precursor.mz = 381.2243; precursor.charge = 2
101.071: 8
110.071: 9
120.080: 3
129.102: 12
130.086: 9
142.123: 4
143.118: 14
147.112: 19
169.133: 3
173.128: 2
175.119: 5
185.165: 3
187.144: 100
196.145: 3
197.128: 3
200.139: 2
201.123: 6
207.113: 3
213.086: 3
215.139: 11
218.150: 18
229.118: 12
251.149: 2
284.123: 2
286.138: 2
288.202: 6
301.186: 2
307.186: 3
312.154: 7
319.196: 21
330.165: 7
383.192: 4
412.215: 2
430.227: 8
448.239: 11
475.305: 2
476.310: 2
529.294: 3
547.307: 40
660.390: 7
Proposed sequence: TLVETAK, 99%
PTMs: none | Chemical formula: C33H60N8O12 | Theoretical neutral mass: 760.4331 Da | Mass error: +1.3 ppm | Matched intensity: 78% | Bonds covered: 6 of 6 | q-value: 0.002 | Order not fixed by the main ion series: none
Matched peaks: a2+ (187.144); y5+ (547.307); y3+ (319.196); y1+ (147.112); y2+ (218.150); y1-H2O+ (129.102); internal VE (229.118); y4+ (448.239); b2+ (215.139); y1-NH3+ (130.086); y4-H2O+ (430.227); internal VET-H2O (312.154); y6+ (660.390); internal VET (330.165); y2-NH3+ (201.123); b2-H2O+ (197.128); y5-H2O+ (529.294); y2-H2O+ (200.139); y3-H2O+ (301.186)

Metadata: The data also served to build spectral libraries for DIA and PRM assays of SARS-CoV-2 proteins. The sample was digested using trypsin. The mass spectrometer used for acquisition was Orbitrap Fusion Lumos.